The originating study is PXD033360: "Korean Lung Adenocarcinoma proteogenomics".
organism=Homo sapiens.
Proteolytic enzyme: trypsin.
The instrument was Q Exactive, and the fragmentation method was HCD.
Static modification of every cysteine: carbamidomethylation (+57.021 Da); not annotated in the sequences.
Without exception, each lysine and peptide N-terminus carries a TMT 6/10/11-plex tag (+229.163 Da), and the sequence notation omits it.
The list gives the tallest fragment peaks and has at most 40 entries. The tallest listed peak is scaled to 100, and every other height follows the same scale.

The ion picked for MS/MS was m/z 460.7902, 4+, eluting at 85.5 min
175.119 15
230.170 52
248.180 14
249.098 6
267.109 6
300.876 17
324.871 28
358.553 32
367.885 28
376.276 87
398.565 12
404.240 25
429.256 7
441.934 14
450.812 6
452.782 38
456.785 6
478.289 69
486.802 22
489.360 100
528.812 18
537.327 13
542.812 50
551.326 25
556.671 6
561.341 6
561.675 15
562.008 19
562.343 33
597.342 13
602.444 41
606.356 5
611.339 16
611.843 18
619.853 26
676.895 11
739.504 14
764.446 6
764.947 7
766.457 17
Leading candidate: NKRDEHLLK
Reliability: almost certain, 98%
Next best: none close
Monoisotopic mass: 1839.1299 Da
Share of listed intensity explained: 62%
Measured neutral mass: 1839.132 Da
Ions assigned:
230.170	intact tag
249.098	internal EH-H2O
267.109	internal EH
324.871	b4(3+)
367.885	b5(3+)
376.276	y1
478.289	b4-NH3(2+)
486.802	b4(2+)
489.360	y2
542.812	b5-NH3(2+)
551.326	b5(2+)
602.444	y3
611.339	b6-NH3(2+)
611.843	b6-NH3(2+) isotope
619.853	b6(2+)
739.504	y4